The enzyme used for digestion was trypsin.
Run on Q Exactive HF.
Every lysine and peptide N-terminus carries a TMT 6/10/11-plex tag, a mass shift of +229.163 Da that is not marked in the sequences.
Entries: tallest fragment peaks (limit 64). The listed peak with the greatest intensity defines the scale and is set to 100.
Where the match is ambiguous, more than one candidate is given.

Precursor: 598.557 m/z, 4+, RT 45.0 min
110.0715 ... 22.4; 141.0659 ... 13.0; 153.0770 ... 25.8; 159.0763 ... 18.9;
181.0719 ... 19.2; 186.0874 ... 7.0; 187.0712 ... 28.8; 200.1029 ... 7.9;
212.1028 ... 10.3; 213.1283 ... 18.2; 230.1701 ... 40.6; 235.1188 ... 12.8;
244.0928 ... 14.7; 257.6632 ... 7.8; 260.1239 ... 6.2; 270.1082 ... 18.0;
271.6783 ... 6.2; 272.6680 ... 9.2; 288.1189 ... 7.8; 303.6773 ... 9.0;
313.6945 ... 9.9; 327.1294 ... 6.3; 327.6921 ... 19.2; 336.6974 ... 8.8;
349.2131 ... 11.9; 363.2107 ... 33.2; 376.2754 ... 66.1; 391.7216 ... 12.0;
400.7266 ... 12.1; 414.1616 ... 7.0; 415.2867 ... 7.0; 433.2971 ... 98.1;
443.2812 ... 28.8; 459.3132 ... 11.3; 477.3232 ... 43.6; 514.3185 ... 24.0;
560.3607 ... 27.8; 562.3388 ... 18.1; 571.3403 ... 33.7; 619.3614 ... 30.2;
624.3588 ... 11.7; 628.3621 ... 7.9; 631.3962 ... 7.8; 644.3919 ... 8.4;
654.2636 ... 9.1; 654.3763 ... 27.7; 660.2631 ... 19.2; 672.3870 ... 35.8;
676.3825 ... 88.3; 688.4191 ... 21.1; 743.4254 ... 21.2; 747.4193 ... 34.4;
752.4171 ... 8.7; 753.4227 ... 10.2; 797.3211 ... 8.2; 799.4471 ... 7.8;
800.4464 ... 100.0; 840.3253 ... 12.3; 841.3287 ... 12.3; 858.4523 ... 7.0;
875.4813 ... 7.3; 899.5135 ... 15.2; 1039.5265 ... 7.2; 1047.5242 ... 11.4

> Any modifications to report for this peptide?
The answer is no.

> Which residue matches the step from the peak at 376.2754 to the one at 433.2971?
A gap of 57.0217 fits glycine (G), residue mass 57.0215.

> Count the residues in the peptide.
Number of residues: 23.

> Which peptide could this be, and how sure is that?
GGVAGTAGVGETGTGDQAGGEGK (prob. 99%)

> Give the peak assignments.
b8 (800.4464); y2 (433.2971); y5 (676.3825); y1 (376.2754); tag ion (230.1701); b6 (672.3870); y6 (747.4193); b5 (571.3403); y4 (619.3614); int GE (187.0712); b3 (443.2812); b6-H2O (654.3763); b4 (514.3185); b7 (743.4254); int GT (159.0763); y3 (562.3388); int GET-H2O (270.1082); b9 (899.5135); int DQ (244.0928); int GT-H2O (141.0659); y9 (1047.5242); y3-H2O(2+) (272.6680); a6 (644.3919); int QA (200.1029); int GET (288.1189); y7 (875.4813); int AGG (186.0874); y7-NH3 (858.4523); a3 (415.2867); int TGT (260.1239)

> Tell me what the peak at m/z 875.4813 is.
m/z 875.4813 is identified as y7, representing the last 7 residues (QAGGEGK), charge 1+.

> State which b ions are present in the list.
b3, b4, b5, b6, b7, b8 and b9.

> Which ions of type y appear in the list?
y1, y2, y3, y4, y5, y6, y7 and y9.

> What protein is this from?
Myozenin 1 (MYOZ1, F6YGN8), residues 143 to 165.